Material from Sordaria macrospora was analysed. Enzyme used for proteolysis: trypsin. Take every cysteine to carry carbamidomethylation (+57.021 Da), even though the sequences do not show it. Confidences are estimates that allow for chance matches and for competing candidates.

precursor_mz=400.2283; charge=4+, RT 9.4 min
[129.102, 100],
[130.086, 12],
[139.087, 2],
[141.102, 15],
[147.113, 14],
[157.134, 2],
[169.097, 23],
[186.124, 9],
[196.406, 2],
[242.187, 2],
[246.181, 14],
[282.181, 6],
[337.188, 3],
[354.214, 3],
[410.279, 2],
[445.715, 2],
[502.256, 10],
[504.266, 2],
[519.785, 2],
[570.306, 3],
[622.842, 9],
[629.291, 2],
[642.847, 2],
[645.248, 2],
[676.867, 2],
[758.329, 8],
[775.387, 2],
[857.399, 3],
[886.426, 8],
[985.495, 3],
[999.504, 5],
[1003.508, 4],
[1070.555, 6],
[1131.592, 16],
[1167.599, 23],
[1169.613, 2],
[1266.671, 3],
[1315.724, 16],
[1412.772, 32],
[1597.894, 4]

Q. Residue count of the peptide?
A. Its length is 14 residues.

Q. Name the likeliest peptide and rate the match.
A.
- GKPAIKIDRDEEVK	very high, 99%

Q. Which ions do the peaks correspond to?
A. y1-H2O at 129.102, y1-NH3 at 130.086, y1 at 147.113, b2-NH3 at 169.097, b2 at 186.124, int IK at 242.187, y2 at 246.181, int PAI at 282.181, b4-NH3 at 337.188, b4 at 354.214, int KPAI at 410.279, y7^2 at 445.715, y8^2 at 502.256, y4 at 504.266, y10^2 at 622.842, b12^2 at 676.867, y6 at 775.387, y8-H2O at 985.495, y8 at 1003.508, y9 at 1131.592, y11 at 1315.724, y12 at 1412.772, parent at 1597.894

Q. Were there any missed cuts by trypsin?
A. Count: 2. Location: after K6 and R9.

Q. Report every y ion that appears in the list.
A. y1, y2, y4, y6, y7, y8, y9, y10, y11 and y12.

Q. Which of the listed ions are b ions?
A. b2, b4 and b12.

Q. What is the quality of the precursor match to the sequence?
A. Theoretical m/z 400.2282; mass error +0.4 ppm.